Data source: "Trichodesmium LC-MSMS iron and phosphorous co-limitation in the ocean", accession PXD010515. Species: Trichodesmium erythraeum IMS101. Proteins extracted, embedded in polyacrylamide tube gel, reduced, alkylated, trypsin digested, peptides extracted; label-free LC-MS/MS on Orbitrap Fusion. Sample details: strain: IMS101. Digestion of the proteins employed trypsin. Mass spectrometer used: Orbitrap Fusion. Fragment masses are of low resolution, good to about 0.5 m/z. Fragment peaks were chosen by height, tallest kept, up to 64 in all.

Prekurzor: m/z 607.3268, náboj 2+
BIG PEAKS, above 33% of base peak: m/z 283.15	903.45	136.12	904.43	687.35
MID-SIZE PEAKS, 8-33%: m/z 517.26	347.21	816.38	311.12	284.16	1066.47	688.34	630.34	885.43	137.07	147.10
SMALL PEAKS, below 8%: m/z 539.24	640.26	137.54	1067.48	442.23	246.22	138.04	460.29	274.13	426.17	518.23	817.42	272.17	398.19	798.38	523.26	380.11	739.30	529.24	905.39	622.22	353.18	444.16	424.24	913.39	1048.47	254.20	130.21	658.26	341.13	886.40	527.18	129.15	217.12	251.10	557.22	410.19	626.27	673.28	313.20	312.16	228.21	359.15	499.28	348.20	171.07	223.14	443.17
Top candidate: FYSEGLGLTVK (prob. 99%)
Calculated monoisotopic mass: 1212.6390 Da
Mass error: +0.0 ppm
Matched intensity: 76%
Bond coverage: 10 of 10
Protein's organism: Trichodesmium erythraeum
Neutral mass: 1212.639 Da
Residues whose order the peaks leave open: none
Peaks accounted for: y1 = 147.10, y2 = 246.22, y3 = 347.21, y4 = 460.29, y5 = 517.26, y6 = 630.34, y7 = 687.35, y8 = 816.38, y9 = 903.45, y10 = 1066.47, b2 = 311.12, b3 = 398.19, b4 = 527.18, b10 = 1067.48, y1-18 = 129.15, y2-18 = 228.21, y4-18 = 442.23, y8-18 = 798.38, y9-18 = 885.43, y10-18 = 1048.47, b3-18 = 380.11, a2 = 283.15, imm Y = 136.12, y5 isotope = 518.23, y7 isotope = 688.34, y8 isotope = 817.42, y9 isotope = 904.43